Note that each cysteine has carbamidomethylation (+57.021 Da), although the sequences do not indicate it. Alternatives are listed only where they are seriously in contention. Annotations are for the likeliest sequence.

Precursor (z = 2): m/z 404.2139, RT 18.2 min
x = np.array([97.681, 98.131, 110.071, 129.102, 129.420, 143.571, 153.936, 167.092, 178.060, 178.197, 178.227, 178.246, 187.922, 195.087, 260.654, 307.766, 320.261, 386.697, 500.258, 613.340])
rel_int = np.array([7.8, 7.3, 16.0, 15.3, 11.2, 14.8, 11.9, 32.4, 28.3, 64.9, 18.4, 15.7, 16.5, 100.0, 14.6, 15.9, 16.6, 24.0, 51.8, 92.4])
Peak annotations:
m/z 195.087: b2
m/z 613.340: y5
m/z 500.258: y4
m/z 167.092: a2
m/z 110.071: Imm-H
Peptide call: GHLTHSR (prob. 40%) / something unlisted (prob. 60%)
Measured neutral mass: 806.413 Da

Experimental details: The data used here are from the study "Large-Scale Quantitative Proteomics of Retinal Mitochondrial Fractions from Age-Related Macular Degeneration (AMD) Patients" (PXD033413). Sample organism: Homo sapiens. Conditions of this sample: material: retinal pigment epithelium, organelle-enriched fraction; clinical group: no AMD (Minnesota Grading System stage 1). The proteins underwent trypsin digestion. For these measurements the instrument was Orbitrap Fusion Lumos.